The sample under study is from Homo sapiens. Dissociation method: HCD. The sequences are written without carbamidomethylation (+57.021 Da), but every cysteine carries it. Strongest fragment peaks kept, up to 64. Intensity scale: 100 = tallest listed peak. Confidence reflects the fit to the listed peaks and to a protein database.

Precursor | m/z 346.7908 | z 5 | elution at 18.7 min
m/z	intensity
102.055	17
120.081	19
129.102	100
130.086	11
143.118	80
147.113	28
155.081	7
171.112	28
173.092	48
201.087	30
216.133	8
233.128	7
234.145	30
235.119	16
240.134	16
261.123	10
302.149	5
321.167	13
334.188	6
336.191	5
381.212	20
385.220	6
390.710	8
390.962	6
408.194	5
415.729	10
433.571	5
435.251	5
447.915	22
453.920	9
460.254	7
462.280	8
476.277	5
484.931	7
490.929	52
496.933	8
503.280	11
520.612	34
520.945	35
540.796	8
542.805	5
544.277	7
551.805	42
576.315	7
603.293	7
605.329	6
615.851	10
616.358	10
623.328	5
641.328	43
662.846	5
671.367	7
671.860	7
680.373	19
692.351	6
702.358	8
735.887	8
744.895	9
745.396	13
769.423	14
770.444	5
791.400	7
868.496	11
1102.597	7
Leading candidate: AVAEEKPHVKPYFSK
Confidence: secure
Molecular formula: C81H124N20O22
Precursor mass error: -1.3 ppm
Explained intensity: 78%
Bond coverage: 13 of 14
Protein: Myosin light chain kinase, smooth muscle (MYLK, Q15746)
Position in protein: 1799-1813
Measured neutral mass: 1728.918 Da
Ion assignments: y1-H2O at 129.10, a2 at 143.12, internal-AE-CO at 173.09, y5 at 641.33, y9++ at 551.81, y13+++ 13C at 520.95, y13+++ at 520.61, internal-AE at 201.09, y2 at 234.15, y1 at 147.11, b2 at 171.11, y3 at 381.21, y11++ at 680.37, imm F at 120.08, imm E at 102.06, internal-PH at 235.12, y6 at 769.42, y5++ at 321.17, y12++ 13C at 745.40, y1-NH3 at 130.09, y8++ at 503.28, y7 at 868.50, y10++ 13C at 616.36, y10++ at 615.85, internal-PY at 261.12, y11+++ at 453.92, y12++ at 744.90, y12+++ at 496.93, internal-KPHV at 462.28, y12-H2O++ at 735.89, y2-H2O at 216.13, y4 at 544.28, y9 at 1102.60, internal-PY-CO at 233.13, y11-H2O++ at 671.37, y11-NH3++ at 671.86, internal-PHV at 334.19, y6++ at 385.22, internal-PYF at 408.19, y9-H2O++ at 542.81